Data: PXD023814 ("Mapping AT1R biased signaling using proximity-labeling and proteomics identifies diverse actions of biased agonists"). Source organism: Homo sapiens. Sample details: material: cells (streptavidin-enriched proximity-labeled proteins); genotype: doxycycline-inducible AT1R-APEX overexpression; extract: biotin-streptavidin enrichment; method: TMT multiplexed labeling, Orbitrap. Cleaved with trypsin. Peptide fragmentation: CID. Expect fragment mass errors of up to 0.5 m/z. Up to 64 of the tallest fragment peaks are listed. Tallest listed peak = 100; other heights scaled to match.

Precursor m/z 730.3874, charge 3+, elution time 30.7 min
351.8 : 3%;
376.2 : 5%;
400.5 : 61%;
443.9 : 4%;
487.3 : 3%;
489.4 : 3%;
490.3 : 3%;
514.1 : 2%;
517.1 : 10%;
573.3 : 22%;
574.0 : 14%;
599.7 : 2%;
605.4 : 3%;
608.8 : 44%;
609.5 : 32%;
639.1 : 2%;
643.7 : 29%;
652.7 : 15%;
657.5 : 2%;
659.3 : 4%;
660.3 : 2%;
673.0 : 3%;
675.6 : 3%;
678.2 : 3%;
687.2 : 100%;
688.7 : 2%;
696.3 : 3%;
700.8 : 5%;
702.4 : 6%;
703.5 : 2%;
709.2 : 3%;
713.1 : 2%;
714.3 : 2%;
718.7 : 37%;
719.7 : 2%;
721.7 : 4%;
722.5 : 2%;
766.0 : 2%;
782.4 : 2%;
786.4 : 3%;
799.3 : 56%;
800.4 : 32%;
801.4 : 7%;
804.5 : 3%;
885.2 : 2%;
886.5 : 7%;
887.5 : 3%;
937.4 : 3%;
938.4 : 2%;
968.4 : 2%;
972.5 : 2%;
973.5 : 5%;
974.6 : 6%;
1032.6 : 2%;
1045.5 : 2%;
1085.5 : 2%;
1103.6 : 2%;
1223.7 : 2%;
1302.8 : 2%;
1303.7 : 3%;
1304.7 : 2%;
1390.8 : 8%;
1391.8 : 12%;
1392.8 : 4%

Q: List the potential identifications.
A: (+229.16)-SSSPAPEFLASSPPDNK(+229.16) (secure, 99%)

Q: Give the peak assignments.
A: y4^2 (351.8), y5^2 (400.5), y7^2 (487.3), y2 (490.3), b8^2 (517.1), b9^2 (573.3), y3 (605.4), b10^2 (608.8), b11-H2O^2 or y10-H2O^2 (643.7), y10^2 or b11^2 (652.7), b5 (659.3), b5 13C (660.3), b12-H2O^2 (687.2), y4 (702.4), y4 13C (703.5), y5 (799.3), y5 13C (800.4), y6 (886.5), y6 13C (887.5), y7 (973.5), b8 (1032.6), b11 (1303.7), b12 (1390.8)